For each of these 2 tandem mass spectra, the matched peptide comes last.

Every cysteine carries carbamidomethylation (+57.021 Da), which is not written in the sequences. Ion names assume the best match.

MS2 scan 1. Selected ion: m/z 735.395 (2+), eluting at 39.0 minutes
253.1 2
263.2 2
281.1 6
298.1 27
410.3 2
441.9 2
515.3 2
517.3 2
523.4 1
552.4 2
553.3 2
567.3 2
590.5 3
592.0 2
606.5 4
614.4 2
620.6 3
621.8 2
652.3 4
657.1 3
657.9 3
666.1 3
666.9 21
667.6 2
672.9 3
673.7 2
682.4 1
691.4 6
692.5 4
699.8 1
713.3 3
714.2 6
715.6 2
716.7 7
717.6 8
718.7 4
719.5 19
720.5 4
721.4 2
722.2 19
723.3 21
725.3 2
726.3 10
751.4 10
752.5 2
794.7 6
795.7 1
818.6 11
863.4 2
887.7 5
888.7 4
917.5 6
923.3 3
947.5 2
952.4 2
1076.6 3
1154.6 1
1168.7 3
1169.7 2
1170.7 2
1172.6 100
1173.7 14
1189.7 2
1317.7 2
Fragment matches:
281.1  y2+
719.5  y6+
818.6  y7+
917.5  y8+
1172.6  y11+
666.9  y12++
298.1  b2+
652.3  b6+
751.4  b7+
1076.6  b10+
1189.7  b11+
723.3  a7+
726.3  precursor-H2O++
720.5  y6+ isotope
752.5  b7+ isotope
1173.7  y11+ isotope
Best candidate: HCPSAVVPVELQK[+6.0201]
Confidence: 0.99
Explained intensity: 64%; Protein match: Constitutive coactivator of PPAR-gamma-like protein 1 (FAM120A, Q6A0A9); Taxon: Mus musculus

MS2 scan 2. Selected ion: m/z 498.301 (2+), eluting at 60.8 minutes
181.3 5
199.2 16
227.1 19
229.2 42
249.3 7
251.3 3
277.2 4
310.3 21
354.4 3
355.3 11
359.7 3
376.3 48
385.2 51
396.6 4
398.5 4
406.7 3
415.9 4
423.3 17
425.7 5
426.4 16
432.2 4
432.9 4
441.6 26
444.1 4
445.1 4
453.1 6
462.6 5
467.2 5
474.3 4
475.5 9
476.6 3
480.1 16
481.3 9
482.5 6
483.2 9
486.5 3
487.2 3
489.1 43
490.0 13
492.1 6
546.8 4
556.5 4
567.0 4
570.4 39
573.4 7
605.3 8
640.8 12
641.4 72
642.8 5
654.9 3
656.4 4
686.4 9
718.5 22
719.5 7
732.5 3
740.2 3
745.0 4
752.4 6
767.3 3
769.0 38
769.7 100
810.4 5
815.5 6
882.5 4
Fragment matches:
181.3  y1+
310.3  y2+
423.3  y3+
570.4  y4+
641.4  y5+
769.7  y6+
385.2  y6++
882.5  y7+
227.1  b2+
355.3  b3+
426.4  b4+
573.4  b5+
686.4  b6+
815.5  b7+
376.3  y6-H2O++
556.5  b5-NH3+
199.2  a2+
489.1  precursor-H2O++
Best candidate: LLQAFLER[+6.0201]
Confidence: 0.99
Explained intensity: 58%; Protein match: Exportin-2 (Cse1l, Q9ERK4); Taxon: Mus musculus

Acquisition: Sample origin: Mus musculus. Sample conditions: strain: TtT/GF; material: cultured cells; silac mix: vehicle (light) and TGFβ (heavy); fraction: fraction 12. Proteins were digested with trypsin. These spectra were measured on LTQ Orbitrap. Fragments were measured at unit resolution, so match them within 0.5 m/z.